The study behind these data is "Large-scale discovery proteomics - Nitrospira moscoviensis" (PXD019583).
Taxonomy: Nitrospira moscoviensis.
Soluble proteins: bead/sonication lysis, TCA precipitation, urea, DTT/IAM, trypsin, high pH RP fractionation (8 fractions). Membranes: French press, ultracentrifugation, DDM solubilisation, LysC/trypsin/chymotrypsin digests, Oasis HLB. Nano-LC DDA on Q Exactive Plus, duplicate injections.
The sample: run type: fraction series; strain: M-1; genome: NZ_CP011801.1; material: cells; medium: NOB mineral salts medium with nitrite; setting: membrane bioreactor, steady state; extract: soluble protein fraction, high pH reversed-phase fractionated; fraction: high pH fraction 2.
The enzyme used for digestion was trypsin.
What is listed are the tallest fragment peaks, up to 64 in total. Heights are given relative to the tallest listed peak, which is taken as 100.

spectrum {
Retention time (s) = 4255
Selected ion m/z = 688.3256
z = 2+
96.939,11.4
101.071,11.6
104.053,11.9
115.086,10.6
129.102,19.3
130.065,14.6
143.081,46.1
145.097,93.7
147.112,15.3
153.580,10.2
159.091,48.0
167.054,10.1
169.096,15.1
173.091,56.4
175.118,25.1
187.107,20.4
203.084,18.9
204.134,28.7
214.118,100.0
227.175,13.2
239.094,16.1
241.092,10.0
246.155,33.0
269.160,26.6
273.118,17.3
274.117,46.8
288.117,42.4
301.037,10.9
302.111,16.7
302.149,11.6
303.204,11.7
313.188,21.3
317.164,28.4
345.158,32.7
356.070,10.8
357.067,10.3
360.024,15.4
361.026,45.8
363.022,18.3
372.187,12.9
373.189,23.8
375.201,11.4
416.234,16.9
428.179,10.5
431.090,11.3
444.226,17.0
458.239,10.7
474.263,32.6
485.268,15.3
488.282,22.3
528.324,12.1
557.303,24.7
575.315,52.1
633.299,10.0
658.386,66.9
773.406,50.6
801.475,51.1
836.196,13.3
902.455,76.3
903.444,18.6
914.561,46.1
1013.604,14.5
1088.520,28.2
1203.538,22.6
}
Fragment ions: y1 175.118, y2 246.155, y3 375.201, y4 488.282, y6 658.386, y7 773.406, y8 902.455, b2 173.091, b3 288.117, a2 145.097, Imm-W 159.091
Best candidate: TADWEDGLLEAR [0.99]
Formula: C59H90N16O22
Theoretical neutral mass: 1374.6416 Da
Precursor error: -3.6 ppm
Backbone bonds with an ion: 9 of 11
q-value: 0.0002
Measured neutral mass: 1374.637 Da